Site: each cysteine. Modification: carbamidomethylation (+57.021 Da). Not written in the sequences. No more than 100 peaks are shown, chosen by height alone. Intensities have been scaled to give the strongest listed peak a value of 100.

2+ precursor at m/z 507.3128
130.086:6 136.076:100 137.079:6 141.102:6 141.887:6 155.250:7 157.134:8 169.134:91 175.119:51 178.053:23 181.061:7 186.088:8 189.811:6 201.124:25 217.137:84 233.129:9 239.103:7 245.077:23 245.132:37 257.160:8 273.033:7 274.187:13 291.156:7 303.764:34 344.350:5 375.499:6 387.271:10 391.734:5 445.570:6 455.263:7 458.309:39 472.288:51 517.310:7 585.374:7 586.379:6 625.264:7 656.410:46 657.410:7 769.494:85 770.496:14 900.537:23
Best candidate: IMLALPTVR
Certainty: 99%
PTMs: none
Molecular formula: C46H84N12O11S
Bond coverage: 7 of 8
Neutral mass: 1012.611 Da
Peaks accounted for: 175.119 = y1 | 201.124 = int. TV | 217.137 = a2 | 245.132 = b2 | 257.160 = y2-NH3 | 274.187 = y2 | 455.263 = y4-NH3 | 472.288 = y4 | 585.374 = y5 | 656.410 = y6 | 657.410 = y6 isotope | 769.494 = y7 | 770.496 = y7 isotope | 900.537 = y8

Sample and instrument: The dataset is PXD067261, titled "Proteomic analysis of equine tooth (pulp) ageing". Sample species: Equus caballus. Sample details: material: dental pulp of cheek tooth; extract: guanidine hydrochloride extract. Proteins were cut into peptides with trypsin. Source instrument: Q Exactive HF.